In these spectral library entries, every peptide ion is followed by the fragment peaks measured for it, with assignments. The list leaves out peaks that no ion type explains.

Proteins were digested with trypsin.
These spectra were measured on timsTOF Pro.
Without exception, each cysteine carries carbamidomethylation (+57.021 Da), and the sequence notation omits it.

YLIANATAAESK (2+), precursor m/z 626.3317
mz:249.157 int:22 [a2]
mz:257.122 int:5 [internal ANA]
mz:277.152 int:12 [b2]
mz:363.188 int:7 [y3]
mz:416.214 int:4 [y4-18]
mz:434.223 int:7 [y4]
mz:505.263 int:11 [y5]
mz:606.309 int:25 [y6]
mz:677.347 int:14 [y7]
mz:773.380 int:3 [y8-18]
mz:774.372 int:5 [y8-17]
mz:791.385 int:36 [y8]
mz:844.422 int:9 [y9-18]
mz:845.396 int:11 [y9-17]
mz:862.426 int:100 [y9]
mz:975.505 int:44 [y10]
Match confidence: 99%

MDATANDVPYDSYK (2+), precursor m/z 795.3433
mz:247.072 int:8 [b2]
mz:318.110 int:9 [b3]
mz:376.151 int:3 [internal PYD]
mz:401.145 int:7 [b4-18]
mz:419.158 int:9 [b4]
mz:472.189 int:6 [b5-18]
mz:490.196 int:5 [b5]
mz:604.233 int:7 [b6]
mz:627.790 int:4 [y11-18(2+)]
mz:675.302 int:6 [y5]
mz:719.263 int:10 [b7]
mz:772.352 int:100 [y6]
mz:818.334 int:5 [b8]
mz:871.420 int:22 [y7]
mz:986.445 int:30 [y8]
mz:1083.461 int:5 [y9-17]
mz:1100.491 int:29 [y9]
mz:1171.523 int:20 [y10]
mz:1272.573 int:5 [y11]
Match confidence: 99%